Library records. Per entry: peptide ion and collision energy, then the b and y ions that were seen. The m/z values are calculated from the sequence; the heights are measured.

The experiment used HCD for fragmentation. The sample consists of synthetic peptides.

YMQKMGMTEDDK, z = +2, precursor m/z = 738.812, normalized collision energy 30
147.113; 25 (y1)
262.140; 62 (y2)
295.111; 29 (b2)
377.167; 20 (y3)
423.170; 33 (b3)
506.209; 14 (y4)
527.731; 4 (y9²⁺)
551.265; 8 (b4)
591.760; 14 (y10²⁺)
607.257; 23 (y5)
657.280; 27 (y11²⁺)
682.305; 21 (b5)
738.297; 11 (y6)
795.319; 75 (y7)
926.359; 100 (y8)
971.415; 2 (b8)
1054.454; 62 (y9)
1100.457; 2 (b9)
1182.513; 23 (y10)
1215.484; 13 (b10)
1330.511; 8 (b11)

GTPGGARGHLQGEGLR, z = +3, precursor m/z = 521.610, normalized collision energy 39
159.076; 15 (b2)
175.119; 20 (y1)
256.129; 1 (b3)
345.224; 13 (y3)
455.249; 2 (y8²⁺)
474.267; 3 (y4)
483.759; 2 (y9²⁺)
531.289; 33 (y5)
561.810; 2 (y10²⁺)
597.310; 2 (b7)
625.839; 16 (y12²⁺)
654.350; 100 (y13²⁺)
659.347; 24 (y6)
694.855; 9 (b15²⁺)
702.876; 84 (y14²⁺)
772.431; 8 (y7)
909.490; 2 (y8)
966.512; 5 (y9)

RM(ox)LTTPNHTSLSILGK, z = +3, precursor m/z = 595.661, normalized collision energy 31
147.113; 53 (y1)
204.134; 100 (y2)
317.218; 40 (y3)
478.282; 31 (y9²⁺)
484.243; 42 (b8²⁺)
517.334; 9 (y5)
518.276; 7 (b4)
534.766; 41 (b9²⁺)
578.282; 36 (b10²⁺)
583.830; 18 (y11²⁺)
619.323; 53 (b5)
634.824; 25 (b11²⁺)
678.340; 54 (b12²⁺)
717.451; 52 (y7)
734.882; 20 (b13²⁺)
791.424; 25 (b14²⁺)
818.498; 79 (y8)
830.419; 73 (b7)
955.557; 18 (y9)

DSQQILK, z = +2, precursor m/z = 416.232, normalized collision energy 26
147.113; 100 (y1)
203.066; 35 (b2)
260.197; 53 (y2)
315.203; 12 (y5²⁺)
331.125; 6 (b3)
358.719; 21 (y6²⁺)
373.281; 22 (y3)
459.183; 23 (b4)
501.340; 55 (y4)
572.267; 23 (b5)
629.398; 77 (y5)
685.352; 5 (b6)
716.430; 10 (y6)